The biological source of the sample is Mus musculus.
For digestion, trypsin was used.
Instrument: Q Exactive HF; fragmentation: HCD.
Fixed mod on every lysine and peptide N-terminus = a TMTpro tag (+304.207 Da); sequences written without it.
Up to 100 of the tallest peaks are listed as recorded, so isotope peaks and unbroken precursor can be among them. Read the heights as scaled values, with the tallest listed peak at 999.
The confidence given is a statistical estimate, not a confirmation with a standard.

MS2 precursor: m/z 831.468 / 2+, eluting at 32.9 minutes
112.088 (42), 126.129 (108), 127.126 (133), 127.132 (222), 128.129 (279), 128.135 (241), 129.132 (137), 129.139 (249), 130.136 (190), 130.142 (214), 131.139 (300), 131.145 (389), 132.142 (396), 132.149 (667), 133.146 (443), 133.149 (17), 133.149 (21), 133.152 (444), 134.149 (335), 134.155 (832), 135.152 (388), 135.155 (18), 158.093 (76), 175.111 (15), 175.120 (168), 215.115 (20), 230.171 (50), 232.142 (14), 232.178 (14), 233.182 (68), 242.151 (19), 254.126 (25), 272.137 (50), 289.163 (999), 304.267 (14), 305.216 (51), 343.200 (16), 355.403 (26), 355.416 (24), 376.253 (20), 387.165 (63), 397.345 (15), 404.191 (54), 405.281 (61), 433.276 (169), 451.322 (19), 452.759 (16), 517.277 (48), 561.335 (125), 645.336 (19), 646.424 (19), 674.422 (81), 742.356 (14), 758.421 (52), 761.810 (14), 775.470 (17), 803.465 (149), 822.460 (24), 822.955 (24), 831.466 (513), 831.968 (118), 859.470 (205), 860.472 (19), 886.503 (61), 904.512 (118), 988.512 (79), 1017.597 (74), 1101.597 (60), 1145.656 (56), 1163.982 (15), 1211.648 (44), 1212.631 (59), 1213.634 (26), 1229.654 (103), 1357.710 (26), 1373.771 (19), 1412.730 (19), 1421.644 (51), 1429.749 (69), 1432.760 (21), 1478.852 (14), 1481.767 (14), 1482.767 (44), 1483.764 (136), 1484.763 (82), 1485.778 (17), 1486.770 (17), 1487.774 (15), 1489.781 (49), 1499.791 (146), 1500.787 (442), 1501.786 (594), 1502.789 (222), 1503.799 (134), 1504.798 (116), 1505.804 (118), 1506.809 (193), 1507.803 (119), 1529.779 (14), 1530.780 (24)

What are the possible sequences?
- QQLETLQLDGGR	99%

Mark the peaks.
immonium R-NH3 112.09, tag reporter 126.13, tag reporter 127.13, tag reporter 127.13, tag reporter 128.13, tag reporter 128.14, tag reporter 129.13, tag reporter 129.14, tag reporter 130.14, tag reporter 130.14, tag reporter 131.14, tag reporter 131.15, tag reporter 132.14, tag reporter 132.15, tag reporter 133.15, tag reporter 133.15, tag reporter 133.15, tag reporter 133.15, tag reporter 134.15, tag reporter 134.16, tag reporter 135.15, tag reporter 135.16, y1-NH3 158.09, y1 175.12, y2-NH3 215.12, y2 232.14, int QL 242.15, y3-NH3 272.14, y3 289.16, whole tag 305.22, int TLQ 343.20, y4-NH3 387.17, y4 404.19, a1 405.28, b1 433.28, y5 517.28, b2 561.34, y6 645.34, a3 646.42, b3 674.42, y7 758.42, a4 775.47, b4 803.47, p-H2O^2 822.46, p-H2O^2 M+1 822.96, p^2 831.47, p^2 M+1 831.97, y8 859.47, y8 M+1 860.47, b5-H2O 886.50, b5 904.51, y9 988.51, b6 1017.60, y10 1101.60, b7 1145.66, y11-H2O 1211.65, y11-NH3 1212.63, y11-NH3 M+1 1213.63, y11 1229.65, b9 1373.77

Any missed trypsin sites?
Missed cleavages: none.

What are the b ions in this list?
b1, b2, b3, b4, b5, b6, b7 and b9.